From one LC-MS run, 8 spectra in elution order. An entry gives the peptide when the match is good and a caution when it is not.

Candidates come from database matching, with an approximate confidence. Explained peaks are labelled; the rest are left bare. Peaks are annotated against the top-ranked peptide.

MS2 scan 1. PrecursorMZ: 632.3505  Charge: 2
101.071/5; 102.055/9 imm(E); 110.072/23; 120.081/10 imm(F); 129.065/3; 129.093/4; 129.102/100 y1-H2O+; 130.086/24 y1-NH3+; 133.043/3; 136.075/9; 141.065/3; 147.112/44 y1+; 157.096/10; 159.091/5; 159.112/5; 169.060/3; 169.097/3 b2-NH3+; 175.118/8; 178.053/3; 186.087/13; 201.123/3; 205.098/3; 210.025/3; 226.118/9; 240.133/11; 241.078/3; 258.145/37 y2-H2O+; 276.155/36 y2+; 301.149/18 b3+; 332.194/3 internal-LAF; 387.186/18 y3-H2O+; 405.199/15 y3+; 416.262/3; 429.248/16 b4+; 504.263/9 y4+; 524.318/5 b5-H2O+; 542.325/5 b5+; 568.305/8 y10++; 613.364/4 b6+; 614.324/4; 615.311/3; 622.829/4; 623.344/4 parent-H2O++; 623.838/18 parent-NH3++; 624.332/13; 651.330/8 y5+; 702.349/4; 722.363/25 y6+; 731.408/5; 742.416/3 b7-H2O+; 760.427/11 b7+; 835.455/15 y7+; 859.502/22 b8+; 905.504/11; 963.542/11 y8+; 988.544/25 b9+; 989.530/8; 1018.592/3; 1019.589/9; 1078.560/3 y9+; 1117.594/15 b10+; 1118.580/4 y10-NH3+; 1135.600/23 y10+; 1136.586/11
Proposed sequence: KGDKLAFVEEK
Conf.: 0.99
Modified residues: none
Measured neutral mass: 1262.686 Da
Stretches of unproven order: none

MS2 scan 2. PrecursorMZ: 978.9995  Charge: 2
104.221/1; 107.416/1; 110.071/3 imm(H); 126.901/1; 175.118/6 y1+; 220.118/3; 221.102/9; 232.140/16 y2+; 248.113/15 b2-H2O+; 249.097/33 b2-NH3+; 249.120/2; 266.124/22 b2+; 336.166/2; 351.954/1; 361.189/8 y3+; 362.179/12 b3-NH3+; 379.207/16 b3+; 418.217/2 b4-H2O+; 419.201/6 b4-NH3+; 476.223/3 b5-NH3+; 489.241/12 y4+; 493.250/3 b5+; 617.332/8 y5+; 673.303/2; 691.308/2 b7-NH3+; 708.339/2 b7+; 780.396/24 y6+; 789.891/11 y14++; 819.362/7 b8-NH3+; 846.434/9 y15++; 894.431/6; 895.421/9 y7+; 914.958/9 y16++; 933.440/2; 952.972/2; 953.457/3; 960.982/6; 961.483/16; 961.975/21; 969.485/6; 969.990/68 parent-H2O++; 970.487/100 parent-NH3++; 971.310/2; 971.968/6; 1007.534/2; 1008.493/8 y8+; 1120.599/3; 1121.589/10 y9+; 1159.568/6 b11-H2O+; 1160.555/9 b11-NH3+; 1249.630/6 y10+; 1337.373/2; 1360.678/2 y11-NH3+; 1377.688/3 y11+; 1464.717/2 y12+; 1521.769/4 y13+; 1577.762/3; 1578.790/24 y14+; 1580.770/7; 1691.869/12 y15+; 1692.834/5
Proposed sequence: QHLGGSQQLLN(deam)YKQEGR
Conf.: 0.98
Modified residues: deamidation on N11
Measured neutral mass: 1955.984 Da
Stretches of unproven order: none

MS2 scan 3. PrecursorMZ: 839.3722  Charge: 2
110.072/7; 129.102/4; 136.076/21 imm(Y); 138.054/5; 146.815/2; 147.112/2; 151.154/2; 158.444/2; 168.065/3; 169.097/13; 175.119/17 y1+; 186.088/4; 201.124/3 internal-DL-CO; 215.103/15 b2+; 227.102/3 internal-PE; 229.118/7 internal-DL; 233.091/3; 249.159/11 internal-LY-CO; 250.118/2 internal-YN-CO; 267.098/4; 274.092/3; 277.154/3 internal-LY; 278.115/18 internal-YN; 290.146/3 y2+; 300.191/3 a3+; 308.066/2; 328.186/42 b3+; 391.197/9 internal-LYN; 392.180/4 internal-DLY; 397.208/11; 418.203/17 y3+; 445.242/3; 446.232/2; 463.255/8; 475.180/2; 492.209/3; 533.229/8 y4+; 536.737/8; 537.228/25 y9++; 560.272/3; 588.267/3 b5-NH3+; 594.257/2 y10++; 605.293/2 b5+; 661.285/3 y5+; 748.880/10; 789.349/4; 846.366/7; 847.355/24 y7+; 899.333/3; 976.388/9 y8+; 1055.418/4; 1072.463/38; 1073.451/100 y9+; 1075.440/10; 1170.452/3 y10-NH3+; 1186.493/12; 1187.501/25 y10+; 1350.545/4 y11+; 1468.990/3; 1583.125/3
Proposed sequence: VDLYNPEGQ(deam)QDQDR
Conf.: 0.85
Other possibilities: VDLYNPEGQQ(deam)DQDR (confidence 0.10)
Modified residues: deamidation on Q9
Measured neutral mass: 1676.730 Da
Stretches of unproven order: V1-D2, G8-Q9

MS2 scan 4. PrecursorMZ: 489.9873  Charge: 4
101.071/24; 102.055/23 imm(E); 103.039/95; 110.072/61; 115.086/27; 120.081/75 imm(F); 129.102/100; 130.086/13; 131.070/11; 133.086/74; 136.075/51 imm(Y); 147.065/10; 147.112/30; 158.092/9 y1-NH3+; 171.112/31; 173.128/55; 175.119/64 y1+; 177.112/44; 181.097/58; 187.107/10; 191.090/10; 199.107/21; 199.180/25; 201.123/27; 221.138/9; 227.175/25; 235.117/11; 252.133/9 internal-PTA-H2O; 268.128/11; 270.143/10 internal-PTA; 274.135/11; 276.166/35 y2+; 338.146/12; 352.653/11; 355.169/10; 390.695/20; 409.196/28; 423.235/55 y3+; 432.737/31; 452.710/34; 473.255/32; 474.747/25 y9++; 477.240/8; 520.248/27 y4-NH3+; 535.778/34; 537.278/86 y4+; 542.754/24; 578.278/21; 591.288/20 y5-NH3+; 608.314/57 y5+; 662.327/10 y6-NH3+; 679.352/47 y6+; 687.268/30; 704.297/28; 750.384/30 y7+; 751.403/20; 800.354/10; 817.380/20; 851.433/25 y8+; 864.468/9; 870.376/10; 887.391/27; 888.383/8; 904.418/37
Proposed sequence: (ac)-M(ox)RNGYELSPTAAANFTR
Conf.: 0.99
Modified residues: acetylation on the N-terminus and oxidation on M1
Measured neutral mass: 1955.920 Da
Stretches of unproven order: M1-S8

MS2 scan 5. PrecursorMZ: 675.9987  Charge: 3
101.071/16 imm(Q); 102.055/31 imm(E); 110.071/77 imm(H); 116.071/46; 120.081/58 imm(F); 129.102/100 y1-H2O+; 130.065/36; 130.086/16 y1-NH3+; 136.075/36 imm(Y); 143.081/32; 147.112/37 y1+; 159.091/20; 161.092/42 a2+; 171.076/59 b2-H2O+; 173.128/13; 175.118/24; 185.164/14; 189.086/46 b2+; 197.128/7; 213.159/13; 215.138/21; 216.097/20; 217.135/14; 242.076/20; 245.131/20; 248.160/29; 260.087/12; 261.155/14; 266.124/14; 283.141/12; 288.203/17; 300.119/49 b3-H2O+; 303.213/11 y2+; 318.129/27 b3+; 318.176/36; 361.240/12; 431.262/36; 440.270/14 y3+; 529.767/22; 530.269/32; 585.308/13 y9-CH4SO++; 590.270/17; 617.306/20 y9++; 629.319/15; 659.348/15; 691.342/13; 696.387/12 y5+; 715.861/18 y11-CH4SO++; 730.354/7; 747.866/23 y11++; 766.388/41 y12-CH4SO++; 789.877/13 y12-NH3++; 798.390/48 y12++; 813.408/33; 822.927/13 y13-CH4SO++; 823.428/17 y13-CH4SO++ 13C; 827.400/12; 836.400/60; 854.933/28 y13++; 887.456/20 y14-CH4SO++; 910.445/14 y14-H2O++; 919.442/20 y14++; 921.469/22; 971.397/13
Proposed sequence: STELTNFYQM(ox)VQQHRK
Conf.: 0.99
Modified residues: oxidation on M10
Measured neutral mass: 2024.974 Da
Stretches of unproven order: S1-T2, N6-F7, Y8-V11

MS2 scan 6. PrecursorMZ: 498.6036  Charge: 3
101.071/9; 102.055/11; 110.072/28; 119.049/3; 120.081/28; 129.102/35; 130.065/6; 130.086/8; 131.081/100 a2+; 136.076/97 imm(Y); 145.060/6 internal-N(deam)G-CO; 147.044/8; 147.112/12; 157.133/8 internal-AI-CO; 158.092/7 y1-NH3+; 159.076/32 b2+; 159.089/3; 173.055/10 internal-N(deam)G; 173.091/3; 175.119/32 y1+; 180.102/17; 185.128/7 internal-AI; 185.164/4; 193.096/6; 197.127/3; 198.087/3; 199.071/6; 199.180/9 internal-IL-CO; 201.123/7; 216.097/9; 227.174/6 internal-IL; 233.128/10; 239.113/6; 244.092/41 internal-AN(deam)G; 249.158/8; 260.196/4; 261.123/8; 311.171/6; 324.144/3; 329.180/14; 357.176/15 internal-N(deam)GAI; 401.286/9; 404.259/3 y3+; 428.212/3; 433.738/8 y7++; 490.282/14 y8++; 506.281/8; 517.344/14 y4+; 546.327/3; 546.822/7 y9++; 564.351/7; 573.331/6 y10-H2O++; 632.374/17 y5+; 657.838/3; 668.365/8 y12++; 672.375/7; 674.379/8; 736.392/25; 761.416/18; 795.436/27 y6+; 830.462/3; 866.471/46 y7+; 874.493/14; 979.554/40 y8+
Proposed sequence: SAN(deam)GAILAYDITKR
Conf.: 0.98
Modified residues: deamidation on N3
Measured neutral mass: 1492.789 Da
Stretches of unproven order: S1-A2, N3-A5, T12-K13

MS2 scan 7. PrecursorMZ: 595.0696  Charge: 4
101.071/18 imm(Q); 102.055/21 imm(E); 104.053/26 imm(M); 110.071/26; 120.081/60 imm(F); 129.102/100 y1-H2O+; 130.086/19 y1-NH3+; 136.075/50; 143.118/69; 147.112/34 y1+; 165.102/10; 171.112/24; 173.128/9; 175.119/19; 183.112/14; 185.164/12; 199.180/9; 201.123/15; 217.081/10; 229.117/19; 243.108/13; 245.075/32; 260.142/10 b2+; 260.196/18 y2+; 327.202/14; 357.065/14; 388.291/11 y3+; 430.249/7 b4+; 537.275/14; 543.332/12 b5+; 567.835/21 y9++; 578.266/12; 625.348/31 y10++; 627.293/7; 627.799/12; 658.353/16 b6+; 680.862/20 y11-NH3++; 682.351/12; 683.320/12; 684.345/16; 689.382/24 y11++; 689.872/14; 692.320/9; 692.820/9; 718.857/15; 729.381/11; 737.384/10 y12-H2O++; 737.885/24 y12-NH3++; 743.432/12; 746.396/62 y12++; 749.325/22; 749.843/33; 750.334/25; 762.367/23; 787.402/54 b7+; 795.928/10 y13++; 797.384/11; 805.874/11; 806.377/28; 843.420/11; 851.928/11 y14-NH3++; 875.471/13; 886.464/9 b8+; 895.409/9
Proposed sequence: MKGLIDEVNQDFTNRIN(deam)KLK
Conf.: 0.60
Other possibilities: MKGLIDEVNQDFTN(deam)RINKLK (confidence 0.40)
Measured neutral mass: 2376.249 Da

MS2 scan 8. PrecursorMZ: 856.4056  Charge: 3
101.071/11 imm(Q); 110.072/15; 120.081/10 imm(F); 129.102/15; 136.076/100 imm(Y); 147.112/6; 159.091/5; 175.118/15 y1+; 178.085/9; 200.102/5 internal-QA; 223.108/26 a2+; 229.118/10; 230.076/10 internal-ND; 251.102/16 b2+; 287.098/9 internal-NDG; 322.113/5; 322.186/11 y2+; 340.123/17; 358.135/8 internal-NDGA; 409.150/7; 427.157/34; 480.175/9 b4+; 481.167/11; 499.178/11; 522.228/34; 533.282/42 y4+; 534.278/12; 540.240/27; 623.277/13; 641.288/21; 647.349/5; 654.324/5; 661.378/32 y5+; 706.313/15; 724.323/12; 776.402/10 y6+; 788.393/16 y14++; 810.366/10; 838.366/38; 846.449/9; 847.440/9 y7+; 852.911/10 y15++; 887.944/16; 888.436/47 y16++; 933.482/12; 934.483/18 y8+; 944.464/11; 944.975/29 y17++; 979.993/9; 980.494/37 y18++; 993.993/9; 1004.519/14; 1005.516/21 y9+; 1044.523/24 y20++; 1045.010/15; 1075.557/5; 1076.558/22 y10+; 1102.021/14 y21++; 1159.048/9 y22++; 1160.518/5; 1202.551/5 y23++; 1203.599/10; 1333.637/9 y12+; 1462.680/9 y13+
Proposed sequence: YSNDGAALAELEEQAASAN(deam)KPNFR
Conf.: 0.98
Modified residues: deamidation on N19
Measured neutral mass: 2566.195 Da
Stretches of unproven order: G5-A6, E13-Q14, P21-N22

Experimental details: Source species: Homo sapiens. The sample: material: ejaculated spermatozoa. The enzyme used for digestion was trypsin. The fragmentation method was HCD.